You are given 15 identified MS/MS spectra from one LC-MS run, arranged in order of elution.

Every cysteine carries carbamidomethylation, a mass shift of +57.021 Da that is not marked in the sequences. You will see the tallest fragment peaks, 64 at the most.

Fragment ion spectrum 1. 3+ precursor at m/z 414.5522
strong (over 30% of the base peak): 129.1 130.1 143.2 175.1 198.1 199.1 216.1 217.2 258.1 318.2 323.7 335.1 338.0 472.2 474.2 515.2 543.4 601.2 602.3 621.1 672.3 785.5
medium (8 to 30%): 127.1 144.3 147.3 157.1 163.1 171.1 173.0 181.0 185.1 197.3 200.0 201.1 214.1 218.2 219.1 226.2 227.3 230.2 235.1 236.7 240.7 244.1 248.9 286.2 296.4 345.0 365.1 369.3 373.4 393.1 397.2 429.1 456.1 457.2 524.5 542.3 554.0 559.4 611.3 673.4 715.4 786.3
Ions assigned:
- 175.1: y1 +R
- 335.1: y2 +C
- 472.2: y3 +H
- 236.7: y3²⁺
- 601.2: y4 +E
- 672.3: y5 +A
- 785.5: y6 +L
- 393.1: y6²⁺
- 216.1: b2 +KS
- 457.2: b4 +QI
- 286.2: b5²⁺ +L
- 157.1: y1-H2O
- 198.1: b2-H2O
- 199.1: b2-NH3
- 673.4: y5+i
- 786.3: y6+i
Potential peptides:
1. KSQILAEHCR, probability 0.99
PTMs: only the fixed ones
Elemental formula: C51H88N18O16S
Protein: Luciferase-like protein (MSMEI_5564, I7GFN4)
Protein's organism: Mycolicibacterium smegmatis

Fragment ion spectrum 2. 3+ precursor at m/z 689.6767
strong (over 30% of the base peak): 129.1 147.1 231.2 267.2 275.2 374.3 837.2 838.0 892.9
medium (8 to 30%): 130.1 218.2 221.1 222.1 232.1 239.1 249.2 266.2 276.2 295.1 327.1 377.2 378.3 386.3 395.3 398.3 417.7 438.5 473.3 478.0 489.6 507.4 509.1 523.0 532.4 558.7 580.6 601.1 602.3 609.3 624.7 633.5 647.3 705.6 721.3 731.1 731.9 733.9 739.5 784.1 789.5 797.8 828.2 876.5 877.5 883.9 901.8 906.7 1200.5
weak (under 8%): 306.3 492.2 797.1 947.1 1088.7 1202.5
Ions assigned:
- 147.1: y1 +K
- 218.2: y2 +A
- 275.2: y3 +G
- 374.3: y4 +V
- 473.3: y5 +V
- 602.3: y6 +E
- 739.5: y7 +H
- 876.5: y8 +H
- 507.4: y9²⁺ +H
- 731.1: y14²⁺
- 837.2: y16²⁺ +PD
- 901.8: y17²⁺ +E
- 266.2: b2 +KH
- 395.3: b3 +E
- 492.2: b4 +P
- 721.3: b7 +DGG
- 489.6: b13³⁺
- 797.8: b14²⁺ +E
- 129.1: y1-H2O
- 249.2: b2-NH3
- 377.2: b3-H2O
- 647.3: b6-NH3 or y18³⁺
Potential peptides:
1. KHEPDGGVSFHHHEVVGAK, probability 0.99
PTMs: none
Elemental formula: C91H135N29O27
Protein: Poly(A) polymerase PcnA (pcnB, I7GBZ5)
Protein's organism: Mycolicibacterium smegmatis

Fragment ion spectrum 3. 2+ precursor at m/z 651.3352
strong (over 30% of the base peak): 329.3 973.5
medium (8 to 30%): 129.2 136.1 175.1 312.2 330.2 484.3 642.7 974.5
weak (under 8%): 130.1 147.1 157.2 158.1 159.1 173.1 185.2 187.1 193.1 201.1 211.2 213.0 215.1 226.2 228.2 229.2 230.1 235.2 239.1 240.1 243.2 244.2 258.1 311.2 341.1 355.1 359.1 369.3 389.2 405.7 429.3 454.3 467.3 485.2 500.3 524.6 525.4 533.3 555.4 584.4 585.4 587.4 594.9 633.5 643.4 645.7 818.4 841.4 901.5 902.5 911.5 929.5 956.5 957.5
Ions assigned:
- 175.1: y1 +R
- 329.3: y3 +PG
- 818.4: y8
- 369.3: b3 +RVL
- 484.3: b4 +D
- 555.4: b5 +A
- 973.5: b9
- 157.2: y1-H2O
- 215.1: y2-NH3
- 311.2: y3-H2O
- 312.2: y3-NH3
- 239.1: b2-NH3
- 467.3: b4-NH3
- 841.4: b8-NH3
- 956.5: b9-NH3
- 129.2: a1
- 228.2: a2
- 642.7: precursor-H2O²⁺
- 485.2: b4+i
- 957.5: b9-NH3+i
- 974.5: b9+i
Potential peptides:
1. RVLDAMATDPGR, probability 0.99
PTMs: none
Elemental formula: C53H92N18O18S

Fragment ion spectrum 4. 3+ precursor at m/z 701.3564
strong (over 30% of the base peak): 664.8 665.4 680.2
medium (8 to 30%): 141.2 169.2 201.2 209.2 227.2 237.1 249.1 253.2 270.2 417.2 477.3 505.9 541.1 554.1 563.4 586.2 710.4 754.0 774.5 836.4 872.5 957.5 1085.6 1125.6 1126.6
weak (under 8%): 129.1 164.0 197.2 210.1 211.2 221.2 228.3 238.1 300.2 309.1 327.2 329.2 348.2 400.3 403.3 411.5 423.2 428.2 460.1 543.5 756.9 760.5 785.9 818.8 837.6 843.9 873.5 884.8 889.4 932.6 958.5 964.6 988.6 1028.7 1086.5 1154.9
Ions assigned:
- 403.3: y3 +VER
- 760.5: y6 +IDE
- 889.4: y7 +E
- 988.6: y8 +V
- 1085.6: y9 +P
- 543.5: y9²⁺
- 664.8: y11²⁺ +SR
- 270.2: b2 +LR
- 417.2: b3 +M(+15.99)
- 209.2: b3²⁺
- 774.5: b6 +EID
- 785.9: b13²⁺
- 964.6: b16²⁺ +EVE
- 872.5: y7-NH3
- 253.2: b2-NH3
- 873.5: y7-NH3+i
- 1086.5: y9+i
Potential peptides:
1. LRM(+15.99)EIDSRPVEIDEVER, probability 0.99
PTMs: oxidation on M3
Elemental formula: C87H148N26O32S
Protein: Chaperone protein ClpB (clpB, I7G296)
Protein's organism: Mycolicibacterium smegmatis

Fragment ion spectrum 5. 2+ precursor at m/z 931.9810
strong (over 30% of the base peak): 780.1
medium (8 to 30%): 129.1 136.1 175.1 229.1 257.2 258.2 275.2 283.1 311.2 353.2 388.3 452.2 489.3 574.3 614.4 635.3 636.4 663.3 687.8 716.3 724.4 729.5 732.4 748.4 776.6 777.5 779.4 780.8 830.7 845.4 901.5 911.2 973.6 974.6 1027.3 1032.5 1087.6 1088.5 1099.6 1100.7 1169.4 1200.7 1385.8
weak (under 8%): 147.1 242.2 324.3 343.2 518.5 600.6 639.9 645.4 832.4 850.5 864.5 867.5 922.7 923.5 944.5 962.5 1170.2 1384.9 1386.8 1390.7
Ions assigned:
- 147.1: y1 +K
- 275.2: y2 +Q
- 388.3: y3 +L
- 489.3: y4 +T
- 636.4: y5 +F
- 901.5: y7 +HQ
- 1087.6: y9 +SV
- 1200.7: y10 +I
- 311.2: b2 +YF
- 663.3: b6
- 962.5: b9 +ISV
- 1099.6: b10 +H
- 614.4: b11²⁺ +Q
- 687.8: b12²⁺ +F
- 129.1: y1-H2O
- 257.2: y2-H2O
- 258.2: y2-NH3
- 452.2: b4-NH3
- 645.4: b6-H2O
- 845.4: b8-H2O
- 944.5: b9-H2O
- 283.1: a2
- 635.3: a6
- 748.4: a7
- 1088.5: y9+i
- 1100.7: b10+i
Potential peptides:
1. YFASGHISVHQFTLQK, probability 0.99
PTMs: none
Elemental formula: C87H127N23O23
Protein: Cyclopropane-fatty-acyl-phospholipid synthase 1 (MSMEG_1350, A0QS49)
Protein's organism: Mycolicibacterium smegmatis

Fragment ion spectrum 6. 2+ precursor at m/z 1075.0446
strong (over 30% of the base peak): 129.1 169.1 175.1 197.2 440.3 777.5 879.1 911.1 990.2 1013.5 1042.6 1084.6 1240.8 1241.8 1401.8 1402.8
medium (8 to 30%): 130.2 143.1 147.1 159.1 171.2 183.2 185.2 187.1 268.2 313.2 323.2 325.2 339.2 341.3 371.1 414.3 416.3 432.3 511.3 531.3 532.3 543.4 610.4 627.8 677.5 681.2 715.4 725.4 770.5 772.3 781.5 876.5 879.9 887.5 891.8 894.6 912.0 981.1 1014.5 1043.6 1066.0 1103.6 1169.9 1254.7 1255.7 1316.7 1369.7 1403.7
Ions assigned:
- 175.1: y1 +R
- 777.5: y7
- 876.5: y8 +V
- 1013.5: y9 +H
- 1084.6: y10 +A
- 1254.7: y12 +AV
- 627.8: y12²⁺
- 1369.7: y13 +D
- 770.5: y15²⁺ +AV
- 990.2: y20²⁺
- 171.2: b2 +AV
- 268.2: b3 +P
- 610.4: b7
- 143.1: a2
- 339.2: a4
- 1066.0: precursor-H2O²⁺
- 1014.5: y9+i
- 1255.7: y12+i
Potential peptides:
1. AVPVAGDAVDAVAHVSCGQVAR, probability 0.99
PTMs: only the fixed ones
Elemental formula: C90H149N29O30S
Protein: Acyl-AMP synthetase (MSMEI_3384, I7G1Y7)
Protein's organism: Mycolicibacterium smegmatis

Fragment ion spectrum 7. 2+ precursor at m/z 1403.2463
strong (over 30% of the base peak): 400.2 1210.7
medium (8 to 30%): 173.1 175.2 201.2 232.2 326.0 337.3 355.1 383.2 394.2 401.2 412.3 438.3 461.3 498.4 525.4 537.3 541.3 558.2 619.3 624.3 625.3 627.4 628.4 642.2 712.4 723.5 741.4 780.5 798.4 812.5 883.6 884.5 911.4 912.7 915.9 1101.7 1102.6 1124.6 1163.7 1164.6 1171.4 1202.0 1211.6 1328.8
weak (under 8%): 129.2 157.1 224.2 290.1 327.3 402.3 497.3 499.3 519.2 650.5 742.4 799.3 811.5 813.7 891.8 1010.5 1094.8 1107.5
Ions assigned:
- 175.2: y1 +R
- 400.2: y4 +PGA
- 499.3: y5 +V
- 627.4: y6 +K
- 812.5: y8 +AN
- 883.6: y9 +A
- 1124.6: y11 +QI
- 201.2: b2 +TV
- 541.3: b6
- 628.4: b7 +S
- 798.4: b9 +LG
- 911.4: b10 +I
- 1010.5: b11 +V
- 157.1: y1-H2O
- 383.2: y4-NH3
- 780.5: b9-H2O
- 173.1: a2
- 723.5: y7-H2O or b8-H2O
- 741.4: b8 or y7
- 401.2: y4+i
- 884.5: y9+i
Potential peptides:
1. TVADPGSLGIVLGGSGNGEQIAANKVPGAR, probability 0.99
PTMs: none
Elemental formula: C119H201N37O41
Protein: Ribose-5-phosphate isomerase B (MSMEI_4566, I7FQK1)
Protein's organism: Mycolicibacterium smegmatis

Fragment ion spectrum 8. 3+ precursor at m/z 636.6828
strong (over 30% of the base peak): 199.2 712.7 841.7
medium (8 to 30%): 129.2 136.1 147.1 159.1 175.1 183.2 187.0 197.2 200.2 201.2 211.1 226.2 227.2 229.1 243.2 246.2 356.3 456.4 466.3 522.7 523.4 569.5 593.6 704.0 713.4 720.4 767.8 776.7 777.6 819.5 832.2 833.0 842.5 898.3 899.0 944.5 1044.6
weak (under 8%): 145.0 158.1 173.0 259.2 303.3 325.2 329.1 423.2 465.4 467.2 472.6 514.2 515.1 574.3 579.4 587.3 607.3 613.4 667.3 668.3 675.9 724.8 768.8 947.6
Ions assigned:
- 175.1: y1 +R
- 259.2: y5²⁺
- 944.5: y9
- 472.6: y9²⁺
- 607.3: y11²⁺ +LR
- 712.7: y13²⁺ +PI
- 841.7: y15²⁺ +EE
- 898.3: y16²⁺ +L
- 227.2: b2 +LL
- 356.3: b3 +E
- 158.1: y1-NH3
- 329.1: y3-H2O
- 947.6: b8-NH3
- 199.2: a2
- 667.3: a6
- 159.1: W immonium
Potential peptides:
1. LLEEPILRPGSWIGGDR, probability 0.99
PTMs: none
Elemental formula: C86H138N24O25
Protein: Phosphoenolpyruvate carboxylase (ppc, A0QWX4)
Protein's organism: Mycolicibacterium smegmatis

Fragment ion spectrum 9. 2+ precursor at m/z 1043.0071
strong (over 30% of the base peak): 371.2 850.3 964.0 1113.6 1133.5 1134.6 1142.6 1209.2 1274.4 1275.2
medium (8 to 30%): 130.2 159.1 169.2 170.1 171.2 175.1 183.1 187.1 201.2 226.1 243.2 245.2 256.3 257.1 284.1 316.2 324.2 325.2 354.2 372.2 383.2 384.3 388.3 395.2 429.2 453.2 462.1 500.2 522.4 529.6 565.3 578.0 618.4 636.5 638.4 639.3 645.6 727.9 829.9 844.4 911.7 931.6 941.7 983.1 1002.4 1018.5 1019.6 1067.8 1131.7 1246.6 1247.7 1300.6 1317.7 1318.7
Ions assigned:
- 175.1: y1 +R
- 388.3: y4 +AAA
- 618.4: y6 +MV
- 844.4: y8 +PE
- 931.6: y9 +S
- 1018.5: y10 +S
- 1133.5: y11 +D
- 1246.6: y12 +L
- 1317.7: y13 +A
- 284.1: b2 +WP
- 639.3: b6
- 371.2: y4-NH3
- 1300.6: y13-NH3
- 256.3: a2
- 1019.6: y10+i
- 1134.6: y11+i
- 1247.7: y12+i
- 1318.7: y13+i
Potential peptides:
1. WPGAQVEALDSSPEMVAAAR, probability 0.99
PTMs: none
Elemental formula: C90H141N25O30S
Protein: Trans-aconitate 2-methyltransferase (tam, I7G3M9)
Protein's organism: Mycolicibacterium smegmatis

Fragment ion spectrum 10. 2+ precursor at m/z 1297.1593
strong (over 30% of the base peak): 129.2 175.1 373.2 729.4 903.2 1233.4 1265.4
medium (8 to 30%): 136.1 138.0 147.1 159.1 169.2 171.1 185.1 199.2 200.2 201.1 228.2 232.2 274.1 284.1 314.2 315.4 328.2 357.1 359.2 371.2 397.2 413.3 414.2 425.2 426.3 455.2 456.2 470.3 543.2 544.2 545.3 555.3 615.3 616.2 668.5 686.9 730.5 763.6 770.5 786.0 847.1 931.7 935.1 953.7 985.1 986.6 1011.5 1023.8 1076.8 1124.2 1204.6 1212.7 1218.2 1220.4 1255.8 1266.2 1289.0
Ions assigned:
- 175.1: y1 +R
- 274.1: y2 +V
- 373.2: y3 +V
- 616.2: y6 +GAD
- 729.4: y7 +L
- 935.1: y18²⁺
- 199.2: b2 +VV
- 328.2: b3 +E
- 555.3: b6 +LGG
- 668.5: b7 +I
- 1255.8: b14
- 171.1: a2
- 413.3: a4
- 470.3: a5 or y4-H2O
- 730.5: y7+i
Potential peptides:
1. VVELGGIGPGPHAAM(+15.99)M(+15.99)LSDLGADVVR, probability 0.99
PTMs: oxidation on M15 and oxidation on M16
Elemental formula: C111H185N31O36S2
Protein: Alpha-methylacyl-CoA racemase (far, I7G8P8)
Protein's organism: Mycolicibacterium smegmatis

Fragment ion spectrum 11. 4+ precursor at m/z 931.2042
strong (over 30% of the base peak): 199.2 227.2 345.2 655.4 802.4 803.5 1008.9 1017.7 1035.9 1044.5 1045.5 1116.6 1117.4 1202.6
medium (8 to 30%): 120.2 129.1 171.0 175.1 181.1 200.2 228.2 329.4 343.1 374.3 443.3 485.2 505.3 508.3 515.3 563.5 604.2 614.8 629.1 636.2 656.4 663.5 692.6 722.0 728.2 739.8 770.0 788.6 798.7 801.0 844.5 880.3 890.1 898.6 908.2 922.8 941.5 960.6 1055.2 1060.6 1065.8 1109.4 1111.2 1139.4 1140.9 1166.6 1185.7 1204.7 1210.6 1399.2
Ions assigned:
- 175.1: y1 +R
- 345.2: y3 +GL
- 508.3: y4 +Y
- 655.4: y5 +F
- 802.4: y6 +F
- 1044.5: y8 +NQ
- 227.2: b2 +LL
- 374.3: b3 +F
- 1008.9: b18²⁺
- 1117.4: b20²⁺ +DT
- 890.1: b16-H2O²⁺
- 199.2: a2
- 443.3: a4
- 1202.6: y10 or b11
- 120.2: F immonium
- 656.4: y5+i
- 803.5: y6+i
Potential peptides:
1. LLFPGPTAEFEAHRETYGDTSSLSANQFFYGLR, probability 0.90
PTMs: none
Elemental formula: C170H245N43O52
Protein: Pyruvate carboxylase (pca, I7G857)
Protein's organism: Mycolicibacterium smegmatis

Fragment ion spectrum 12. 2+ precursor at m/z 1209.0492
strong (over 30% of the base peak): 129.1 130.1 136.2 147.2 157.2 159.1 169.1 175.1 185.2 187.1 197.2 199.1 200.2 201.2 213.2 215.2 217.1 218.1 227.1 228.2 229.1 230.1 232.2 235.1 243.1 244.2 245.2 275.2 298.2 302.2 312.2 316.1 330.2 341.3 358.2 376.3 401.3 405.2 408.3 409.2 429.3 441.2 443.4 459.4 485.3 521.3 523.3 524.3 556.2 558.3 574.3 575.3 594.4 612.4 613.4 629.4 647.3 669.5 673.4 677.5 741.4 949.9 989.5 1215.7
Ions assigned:
- 147.2: y1 +K
- 275.2: y2 +Q
- 376.3: y3 +T
- 523.3: y4 +F
- 594.4: y5 +A
- 741.4: y6 +M(+15.99)
- 187.1: b2 +VS
- 316.1: b3 +E
- 429.3: b4 +L
- 558.3: b5 +E
- 673.4: b6 +D
- 129.1: y1-H2O
- 169.1: b2-H2O
- 298.2: b3-H2O
- 159.1: a2
- 524.3: y4+i
Potential peptides:
1. VSELEDLTEDESSELM(+15.99)AFTQK, probability 0.99
PTMs: oxidation on M16
Elemental formula: C101H161N23O43S
Protein: Histidine triad (HIT) protein (MSMEI_2858, I7G0X1)
Protein's organism: Mycolicibacterium smegmatis

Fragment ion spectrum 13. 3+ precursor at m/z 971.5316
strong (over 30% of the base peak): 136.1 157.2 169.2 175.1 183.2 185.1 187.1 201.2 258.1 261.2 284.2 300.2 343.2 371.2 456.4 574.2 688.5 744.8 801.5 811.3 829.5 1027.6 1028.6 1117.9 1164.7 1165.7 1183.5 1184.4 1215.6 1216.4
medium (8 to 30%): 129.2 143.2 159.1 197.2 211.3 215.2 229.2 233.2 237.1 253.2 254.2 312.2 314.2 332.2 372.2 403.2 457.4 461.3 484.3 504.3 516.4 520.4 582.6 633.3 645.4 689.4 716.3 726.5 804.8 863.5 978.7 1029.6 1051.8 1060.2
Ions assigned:
- 175.1: y1 +R
- 688.5: y6
- 1027.6: y9 +PIE
- 1164.7: y10 +H
- 744.8: y13²⁺ +PLL
- 801.5: y14²⁺ +L
- 1215.6: y22²⁺
- 185.1: b2 +LA
- 314.2: b3 +E
- 371.2: b4 +G
- 484.3: b5 +I
- 157.2: a2 or y1-H2O
- 372.2: b4+i
- 1165.7: y10+i
Potential peptides:
1. LAEGIPVDGM(+15.99)EALLPLLHPIEPTTLTR, probability 0.90
PTMs: oxidation on M10
Elemental formula: C131H218N32O40S
Protein: Transcription-repair-coupling factor (mfd, A0R3C5)
Protein's organism: Mycolicibacterium smegmatis

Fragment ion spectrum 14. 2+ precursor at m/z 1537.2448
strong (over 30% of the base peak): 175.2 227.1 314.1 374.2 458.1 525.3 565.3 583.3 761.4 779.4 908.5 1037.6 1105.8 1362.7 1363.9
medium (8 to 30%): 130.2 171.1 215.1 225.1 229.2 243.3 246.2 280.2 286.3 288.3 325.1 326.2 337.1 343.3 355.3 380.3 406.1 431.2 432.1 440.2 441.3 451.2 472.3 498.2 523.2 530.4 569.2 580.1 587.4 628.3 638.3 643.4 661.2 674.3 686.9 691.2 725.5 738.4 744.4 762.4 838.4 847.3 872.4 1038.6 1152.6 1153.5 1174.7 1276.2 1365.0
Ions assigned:
- 175.2: y1 +R
- 288.3: y2 +L
- 451.2: y3 +Y
- 565.3: y4 +N
- 779.4: y6 +TI
- 908.5: y7 +E
- 1037.6: y8 +E
- 1152.6: y9 +D
- 1362.7: y11 +PI
- 286.3: b3 +ATL
- 343.3: b4 +G
- 691.2: b7 +NM(+15.99)S
- 761.4: y6-H2O
- 440.2: b5-NH3
- 587.4: b6-NH3
- 674.3: b7-NH3
- 762.4: y6-H2O+i
- 1038.6: y8+i
- 1363.9: y11+i
Potential peptides:
1. ATLGNM(+15.99)SPEFGSTAAIFPIDEETINYLR, probability 0.90
PTMs: oxidation on M6
Elemental formula: C136H209N33O46S
Protein: Aconitate hydratase A (acnA, A0QX20)
Protein's organism: Mycolicibacterium smegmatis

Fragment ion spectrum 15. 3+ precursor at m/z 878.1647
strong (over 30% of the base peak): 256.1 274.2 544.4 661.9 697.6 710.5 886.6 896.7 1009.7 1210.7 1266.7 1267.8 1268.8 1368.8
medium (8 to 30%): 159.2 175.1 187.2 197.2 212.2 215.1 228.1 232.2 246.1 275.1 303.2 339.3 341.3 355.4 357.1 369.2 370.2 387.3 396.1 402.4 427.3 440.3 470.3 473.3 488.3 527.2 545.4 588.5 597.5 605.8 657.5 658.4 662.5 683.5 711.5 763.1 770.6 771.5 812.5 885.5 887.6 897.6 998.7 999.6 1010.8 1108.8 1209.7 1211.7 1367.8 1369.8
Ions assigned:
- 175.1: y1 +R
- 387.3: y3 +VL
- 710.5: y6 +PLL
- 896.7: y7 +W
- 1009.7: y8 +L
- 1108.8: y9 +V
- 427.3: b4
- 597.5: b11²⁺
- 661.9: b12²⁺ +E
- 697.6: b13²⁺ +A
- 763.1: b14²⁺ +M
- 812.5: b15²⁺ +V
- 588.5: b11-H2O²⁺
- 159.2: W immonium
- 711.5: y6+i
- 897.6: y7+i
Potential peptides:
1. AFHAVRPLSVDEAMVLWPLLVLR, probability 0.99
PTMs: none
Elemental formula: C124H198N32O29S
Protein: Aminotransferase class-III (MSMEG_5211, A0R2R8)
Protein's organism: Mycolicibacterium smegmatis

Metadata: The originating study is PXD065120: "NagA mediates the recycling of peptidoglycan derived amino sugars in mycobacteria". The sample was sourced from Mycolicibacterium smegmatis. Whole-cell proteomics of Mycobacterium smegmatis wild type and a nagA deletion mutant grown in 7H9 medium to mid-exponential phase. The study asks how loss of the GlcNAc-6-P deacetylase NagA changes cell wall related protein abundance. Conditions of this sample: material: whole cells; medium: Middlebrook 7H9; time: mid-exponential phase (OD600 0.8); genotype: wild type. Proteins were proteolysed with trypsin. The instrument in this experiment was Orbitrap Fusion. Low-resolution MS/MS; allow 0.5 m/z on fragment masses.